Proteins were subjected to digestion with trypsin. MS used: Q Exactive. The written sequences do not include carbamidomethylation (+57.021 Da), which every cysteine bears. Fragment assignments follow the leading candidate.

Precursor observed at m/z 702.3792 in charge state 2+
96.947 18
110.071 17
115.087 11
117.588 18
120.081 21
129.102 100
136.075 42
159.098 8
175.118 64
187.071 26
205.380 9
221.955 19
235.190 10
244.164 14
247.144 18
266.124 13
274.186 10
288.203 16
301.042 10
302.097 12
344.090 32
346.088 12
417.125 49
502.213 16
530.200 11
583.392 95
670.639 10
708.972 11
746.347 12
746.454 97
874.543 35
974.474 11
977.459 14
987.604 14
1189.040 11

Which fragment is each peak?
136.075 imm. Y, 175.118 y1, 187.071 b2, 274.186 y2, 302.097 b3, 346.088 internal N[Deamidated]DD, 417.125 b4, 502.213 a5, 530.200 b5, 583.392 y5, 746.454 y6, 874.543 y7

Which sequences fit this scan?
1) AN[Deamidated]DDLKYPLVVR | 98%

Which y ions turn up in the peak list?
y1, y2, y5, y6 and y7.